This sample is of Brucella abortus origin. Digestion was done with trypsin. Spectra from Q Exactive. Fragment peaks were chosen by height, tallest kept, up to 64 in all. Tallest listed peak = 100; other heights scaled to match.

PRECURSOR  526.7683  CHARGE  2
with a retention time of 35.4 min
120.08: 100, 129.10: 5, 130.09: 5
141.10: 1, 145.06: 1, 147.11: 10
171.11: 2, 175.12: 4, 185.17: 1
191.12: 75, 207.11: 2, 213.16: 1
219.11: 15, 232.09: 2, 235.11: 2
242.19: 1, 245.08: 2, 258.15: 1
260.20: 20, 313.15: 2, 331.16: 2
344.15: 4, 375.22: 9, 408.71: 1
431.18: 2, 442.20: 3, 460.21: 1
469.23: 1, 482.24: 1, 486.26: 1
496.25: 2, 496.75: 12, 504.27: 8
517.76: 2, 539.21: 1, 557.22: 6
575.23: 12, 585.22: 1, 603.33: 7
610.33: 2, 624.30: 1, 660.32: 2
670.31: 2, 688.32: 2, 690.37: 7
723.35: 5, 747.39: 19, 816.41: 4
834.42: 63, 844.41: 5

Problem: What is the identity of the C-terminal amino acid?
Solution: Lysine, K.

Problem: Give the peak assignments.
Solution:
immonium F	120.08
y1-H2O	129.10
y1-NH3	130.09
int SG	145.06
y1	147.11
a2	191.12
int FS-CO	207.11
b2	219.11
int SGS	232.09
int FS	235.11
y2-H2O	242.19
int ED	245.08
y2	260.20
int SGSV	331.16
int VED	344.15
y3	375.22
y8-H2O²⁺	408.71
int SVED	431.18
y9-H2O²⁺	482.24
y4-H2O	486.26
y4	504.27
parent-H2O²⁺	517.76
y5	603.33
y6	690.37
y7	747.39
y8-H2O	816.41
y8	834.42

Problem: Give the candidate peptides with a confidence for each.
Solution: AFSGSVEDIK
ID confidence: 99%

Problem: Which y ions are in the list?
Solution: y1, y2, y3, y4, y5, y6, y7 and y8.

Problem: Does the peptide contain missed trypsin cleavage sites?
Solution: No site was missed.

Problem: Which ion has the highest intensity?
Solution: m/z 120.08: immonium F, the immonium ion of phenylalanine.

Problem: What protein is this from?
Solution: DNA topoisomerase 1 (topA, Q578A3), residues 564 to 573.